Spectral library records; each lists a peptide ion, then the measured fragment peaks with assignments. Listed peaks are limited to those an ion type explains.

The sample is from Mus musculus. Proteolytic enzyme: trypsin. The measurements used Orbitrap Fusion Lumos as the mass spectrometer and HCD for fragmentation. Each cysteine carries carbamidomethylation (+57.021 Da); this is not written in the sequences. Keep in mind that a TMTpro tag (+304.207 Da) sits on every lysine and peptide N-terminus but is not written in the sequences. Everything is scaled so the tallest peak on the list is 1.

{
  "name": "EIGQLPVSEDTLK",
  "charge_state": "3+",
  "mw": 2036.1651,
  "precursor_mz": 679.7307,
  "peakList": [[732.421,1.00,"b4"],[451.320,0.90,"y1"],[845.506,0.84,"b5"],[564.404,0.33,"y2"],[169.133,0.24,"internal-PV-CO"],[547.341,0.21,"b2"],[996.554,0.20,"y6"],[665.452,0.19,"y3"],[434.258,0.18,"b1"],[780.480,0.17,"y4"],[197.128,0.16,"internal-PV"],[604.363,0.16,"b3"],[704.427,0.12,"a4"],[217.082,0.12,"internal-SE"],[817.511,0.11,"a5"],[284.161,0.11,"internal-PVS"],[1041.630,0.10,"b7"],[528.229,0.10,"internal-PVSED"],[266.150,0.09,"internal-PVS-H2O"],[909.523,0.07,"y5"],[978.549,0.07,"y6-H2O"],[1192.679,0.07,"y8"],[305.214,0.05,"tag ion"],[189.087,0.05,"internal-SE-CO"],[762.470,0.05,"y4-H2O"],[332.108,0.05,"internal-SED"],[186.087,0.04,"internal-GQ"],[1095.624,0.03,"y7"],[891.510,0.03,"y5-H2O"],[413.203,0.03,"internal-PVSE"],[596.842,0.03,"y8++"],[187.108,0.03,"internal-VS"],[211.144,0.02,"internal-LP"],[101.071,0.02,"imm Q"],[199.071,0.02,"internal-SE-H2O"],[1077.613,0.02,"y7-H2O"],[1128.652,0.02,"b8"]]
}
Conf.: 0.99

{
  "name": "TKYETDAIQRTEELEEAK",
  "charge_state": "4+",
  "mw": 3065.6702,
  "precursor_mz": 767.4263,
  "peakList": [[860.975,1.00,"y12++"],[673.877,0.66,"b6++"],[451.320,0.56,"y1"],[762.923,0.43,"precursor-H2O++++"],[522.358,0.42,"y2"],[1273.169,0.40,"b16++"],[709.395,0.39,"b7++"],[849.115,0.37,"b16+++"],[806.101,0.36,"b15+++"],[651.401,0.34,"y3"],[565.839,0.28,"b4++"],[305.214,0.27,"tag ion"],[725.392,0.26,"b13+++"],[969.017,0.23,"y14++"],[1308.692,0.23,"b17++"],[893.527,0.23,"y5"],[780.444,0.23,"y4"],[1208.651,0.21,"b15++"],[419.786,0.21,"b2++"],[872.795,0.19,"b17+++"],[1087.588,0.17,"b13++"],[406.263,0.17,"b1"],[1115.065,0.16,"y16++"],[1022.567,0.16,"y6"],[1252.650,0.15,"y8"],[1144.128,0.15,"b14++"],[887.817,0.14,"y17+++"],[829.968,0.14,"b9++"],[763.173,0.13,"precursor-NH3++++"],[1033.536,0.13,"y15++"],[1346.748,0.12,"b6"],[682.378,0.12,"b12+++"]]
}
Conf.: 0.99

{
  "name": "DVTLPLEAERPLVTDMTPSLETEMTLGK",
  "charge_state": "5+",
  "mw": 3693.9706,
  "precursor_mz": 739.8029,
  "peakList": [[508.342,1.00,"y2"],[977.546,0.40,"b15++"],[733.443,0.33,"b4"],[620.358,0.23,"b3"],[621.424,0.22,"y3"],[451.320,0.21,"y1"],[1093.593,0.18,"b17++"],[1043.067,0.16,"b16++"],[870.008,0.13,"b13++ M+1"],[211.144,0.13,"internal-LP"],[427.218,0.12,"internal-PSLE"],[602.351,0.11,"b3-H2O"],[722.479,0.10,"y4"],[104.053,0.10,"imm M"],[869.511,0.10,"b13++"],[420.241,0.09,"b1"],[183.149,0.09,"internal-LP-CO"],[519.310,0.07,"b2"],[185.092,0.07,"internal-PS"],[102.055,0.07,"imm E"],[324.228,0.07,"internal-LPL"],[231.098,0.06,"internal-ET"],[705.444,0.06,"y4-NH3"],[167.081,0.05,"internal-PS-H2O"],[819.969,0.05,"b12++"],[714.905,0.05,"b10++"],[340.187,0.04,"internal-PLE"],[755.417,0.04,"y11++"],[528.265,0.04,"internal-PSLET"],[853.516,0.04,"y5"],[657.312,0.04,"internal-PSLETE"]]
}
Conf.: 0.99

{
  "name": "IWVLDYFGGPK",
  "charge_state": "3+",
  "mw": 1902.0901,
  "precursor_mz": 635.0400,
  "peakList": [[931.559,1.00,"b5"],[136.076,0.69,"imm Y"],[662.417,0.69,"y4"],[451.320,0.66,"y1"],[703.448,0.64,"b3"],[604.379,0.53,"b2"],[548.374,0.52,"y2"],[274.690,0.45,"y2++"],[418.299,0.42,"b1"],[120.081,0.37,"imm F"],[605.393,0.29,"y3"],[159.092,0.18,"imm W"],[816.531,0.15,"b4"],[809.486,0.14,"y5"],[1094.622,0.14,"b6"],[305.215,0.12,"tag ion"],[229.119,0.10,"internal-LD"],[303.201,0.07,"y3++"],[328.187,0.06,"internal-VLD"],[390.304,0.06,"a1"],[675.452,0.05,"a3"],[1066.629,0.05,"a6"],[205.097,0.05,"internal-FG"],[433.310,0.04,"y1-H2O"],[576.384,0.03,"a2"],[155.082,0.03,"internal-GP"],[262.119,0.03,"internal-FGG"]]
}
Conf.: 0.99